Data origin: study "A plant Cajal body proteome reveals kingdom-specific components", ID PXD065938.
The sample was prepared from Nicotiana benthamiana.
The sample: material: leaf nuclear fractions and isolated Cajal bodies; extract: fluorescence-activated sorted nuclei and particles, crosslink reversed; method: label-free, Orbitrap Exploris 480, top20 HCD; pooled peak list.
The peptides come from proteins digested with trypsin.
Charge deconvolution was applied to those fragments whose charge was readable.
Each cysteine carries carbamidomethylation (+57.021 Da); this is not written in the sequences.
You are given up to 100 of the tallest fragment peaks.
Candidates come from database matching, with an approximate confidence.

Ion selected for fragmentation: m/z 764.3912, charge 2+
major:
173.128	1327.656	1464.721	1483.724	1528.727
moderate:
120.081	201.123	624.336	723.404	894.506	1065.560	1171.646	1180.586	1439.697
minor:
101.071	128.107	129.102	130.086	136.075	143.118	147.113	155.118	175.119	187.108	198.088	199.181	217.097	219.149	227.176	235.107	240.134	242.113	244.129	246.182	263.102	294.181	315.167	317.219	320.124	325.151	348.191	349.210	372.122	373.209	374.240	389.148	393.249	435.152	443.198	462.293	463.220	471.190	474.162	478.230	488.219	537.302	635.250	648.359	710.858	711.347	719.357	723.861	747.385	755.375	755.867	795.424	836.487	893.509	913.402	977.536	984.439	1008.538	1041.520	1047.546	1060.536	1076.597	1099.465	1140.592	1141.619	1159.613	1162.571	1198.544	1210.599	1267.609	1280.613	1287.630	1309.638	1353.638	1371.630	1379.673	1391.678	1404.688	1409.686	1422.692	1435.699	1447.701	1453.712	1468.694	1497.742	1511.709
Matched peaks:
y_1 147.113
y_2 246.182
y_3 317.219
y_4 374.240
y_5 537.302
y_6 624.336
y_7 723.404
y_8 836.487
y_9 893.509
y_10 1008.538
y_11 1065.560
y_12 1180.586
y_13 1327.656
b_2 201.123
b_3 348.191
b_4 463.220
y_1-H2O 129.102
y_1-NH3 130.086
y_11-H2O 1047.546
y_12-H2O 1162.571
y_13-H2O 1309.638
y_14-NH3 1409.686
a_2 173.128
internal VS 187.108
internal FD-CO 235.107
internal FD 263.102
internal FDG 320.124
internal FDGN[+0.9840] 435.152
immonium F 120.081
immonium Y 136.075
Proposed peptide: TVFDGN[+0.9840]GLVSYGAVK (0.98)
Modifications: deamidation on N6; Chemical formula: C69H106N16O23; Calculated monoisotopic mass: 1526.7617 Da; Error: +4.0 ppm; Cleavages seen: 13 of 14; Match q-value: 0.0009; Protein match: Nuclear pore complex protein Nup43a (NbNup43a, W6JJA8); Order not fixed by the main ion series: T1-V2